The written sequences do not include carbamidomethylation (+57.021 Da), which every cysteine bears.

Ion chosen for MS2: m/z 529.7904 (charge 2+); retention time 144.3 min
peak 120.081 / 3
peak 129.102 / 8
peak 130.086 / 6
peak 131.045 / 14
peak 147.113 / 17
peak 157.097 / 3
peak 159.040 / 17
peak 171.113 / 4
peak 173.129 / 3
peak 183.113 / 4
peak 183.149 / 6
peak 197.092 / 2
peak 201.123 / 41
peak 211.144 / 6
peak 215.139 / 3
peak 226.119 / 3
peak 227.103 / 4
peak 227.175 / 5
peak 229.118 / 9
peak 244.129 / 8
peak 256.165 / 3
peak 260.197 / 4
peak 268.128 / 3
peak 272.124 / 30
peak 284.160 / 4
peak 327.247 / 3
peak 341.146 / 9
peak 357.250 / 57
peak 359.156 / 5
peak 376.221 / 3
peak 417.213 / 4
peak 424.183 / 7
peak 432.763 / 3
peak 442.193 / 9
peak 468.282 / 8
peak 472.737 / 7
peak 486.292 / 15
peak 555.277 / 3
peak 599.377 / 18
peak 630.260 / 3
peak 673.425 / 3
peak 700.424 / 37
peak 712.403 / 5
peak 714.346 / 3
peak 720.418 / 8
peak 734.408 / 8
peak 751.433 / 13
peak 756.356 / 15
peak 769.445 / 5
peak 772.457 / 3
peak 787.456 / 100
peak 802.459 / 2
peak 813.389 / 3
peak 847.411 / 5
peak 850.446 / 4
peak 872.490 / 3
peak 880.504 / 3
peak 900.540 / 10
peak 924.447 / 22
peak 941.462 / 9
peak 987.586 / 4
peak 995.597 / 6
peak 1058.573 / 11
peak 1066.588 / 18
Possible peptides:
- (carb)-DISTLEPLK 0.50
- (carb)-DLSTIEPLK 0.50
Observed mass: 1057.566 Da
Ions assigned (top candidate):
129.102	y1-18
130.086	y1-17
131.045	a1
147.113	y1
159.040	b1
173.129	IS-28 internal
183.113	IS-18 internal
183.149	PL-28 internal
201.123	IS internal
211.144	PL internal
215.139	TL internal
227.103	EP internal
244.129	a2
260.197	y2
272.124	b2
341.146	b3-18
357.250	y3
359.156	b3
442.193	b4-18
468.282	y4-18
486.292	y4
555.277	b5-18
599.377	y5
700.424	y6
769.445	y7-18
787.456	y7
900.540	y8
1058.573	precursor

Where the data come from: Sample species: Homo sapiens. The enzyme used for digestion was trypsin. Frag. method: HCD.